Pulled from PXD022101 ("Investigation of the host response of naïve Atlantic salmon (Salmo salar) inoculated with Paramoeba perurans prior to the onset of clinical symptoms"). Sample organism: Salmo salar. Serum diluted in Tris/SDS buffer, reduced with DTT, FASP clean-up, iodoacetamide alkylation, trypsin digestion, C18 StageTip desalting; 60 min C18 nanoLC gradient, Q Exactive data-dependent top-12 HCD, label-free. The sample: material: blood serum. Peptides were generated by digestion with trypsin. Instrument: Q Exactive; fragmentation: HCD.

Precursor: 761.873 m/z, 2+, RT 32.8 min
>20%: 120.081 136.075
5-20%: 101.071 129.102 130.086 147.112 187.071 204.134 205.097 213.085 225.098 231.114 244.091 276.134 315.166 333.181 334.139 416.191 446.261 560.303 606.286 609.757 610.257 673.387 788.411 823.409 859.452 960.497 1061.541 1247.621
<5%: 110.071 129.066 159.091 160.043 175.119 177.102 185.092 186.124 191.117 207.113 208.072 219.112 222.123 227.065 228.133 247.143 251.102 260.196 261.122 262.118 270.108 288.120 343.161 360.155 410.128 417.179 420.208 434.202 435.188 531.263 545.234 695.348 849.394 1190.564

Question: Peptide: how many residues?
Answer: 15 residues long.

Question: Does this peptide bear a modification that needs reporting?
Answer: No modifications to list.

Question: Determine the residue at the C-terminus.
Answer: It is lysine (K).

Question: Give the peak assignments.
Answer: {"y1+": 147.112, "y2+": 204.134, "y4+": 446.261, "y5+": 560.303, "y6+": 673.387, "y7+": 788.411, "y8+": 859.452, "y9+": 960.497, "y10+": 1061.541, "y12+": 1247.621, "b2+": 129.066, "b3+": 276.134, "b12+": 1190.564, "y1-H2O+": 129.102, "y1-NH3+": 130.086, "y2-H2O+": 186.124, "y3-H2O+": 315.166, "b6-H2O+": 545.234, "a2+": 101.071, "int FG-CO": 177.102, "int GE": 187.071, "int AF-CO": 191.117, "int FG": 205.097, "int AF": 219.112, "int LN": 228.133, "int GET-H2O": 270.108, "int GET": 288.120, "int FGE": 334.139, "int DLN": 343.161, "int FGET": 435.188, "imm. F": 120.081}

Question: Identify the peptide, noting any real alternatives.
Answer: GAFGETTADLNLEGK (0.99)

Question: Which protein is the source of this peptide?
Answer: Apolipoprotein B-100 (LOC106571178, A0A1S3M854), residues 1669 to 1683.

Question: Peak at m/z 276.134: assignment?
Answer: The ion at m/z 276.134 is b3+, corresponding to the first 3 residues (GAF), charge 1+.

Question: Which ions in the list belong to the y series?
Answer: y1, y2, y4, y5, y6, y7, y8, y9, y10 and y12.